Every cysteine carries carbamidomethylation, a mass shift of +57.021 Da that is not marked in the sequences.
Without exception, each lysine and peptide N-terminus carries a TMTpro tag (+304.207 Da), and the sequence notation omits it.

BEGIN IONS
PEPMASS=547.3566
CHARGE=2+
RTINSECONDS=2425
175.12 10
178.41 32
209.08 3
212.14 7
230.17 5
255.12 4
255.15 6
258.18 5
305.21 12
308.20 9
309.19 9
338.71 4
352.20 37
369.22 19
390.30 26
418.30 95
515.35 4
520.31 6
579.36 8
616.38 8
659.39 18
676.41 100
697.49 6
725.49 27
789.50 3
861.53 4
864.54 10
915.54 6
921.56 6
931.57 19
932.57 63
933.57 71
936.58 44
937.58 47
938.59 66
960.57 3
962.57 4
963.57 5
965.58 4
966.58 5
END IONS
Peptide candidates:
#1 LPPLPPR [fairly confident, 85%]
Monoisotopic mass: 1092.6980 Da | Explained intensity: 47% | Bond coverage: 4 of 6 | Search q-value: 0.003 | Order not shown by the fragments: P3-L4
Peak labels: y1 = 175.12 | y2-NH3 = 255.15 | whole tag = 305.21 | internal-PPL = 308.20 | y6(2+) = 338.71 | y3-NH3 = 352.20 | y3 = 369.22 | a1 = 390.30 | b1 = 418.30 | b2 = 515.35 | y5 = 579.36 | y6-NH3 = 659.39 | y6 = 676.41 | a4 = 697.49 | b4 = 725.49

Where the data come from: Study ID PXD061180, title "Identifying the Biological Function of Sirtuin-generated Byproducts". Source organism: Homo sapiens. Recorded for this sample: strain: HCT116; material: cell lysate; extract: soluble fraction after 48-58 °C heat gradient; multiplexed treatments: water control, O-acetyl-ADP-ribose, ADP-ribose, nicotinamide, NAD, AMP (1 mM each). Digestion of the proteins employed trypsin. Mass spectrometer Orbitrap Fusion Lumos, fragmentation HCD.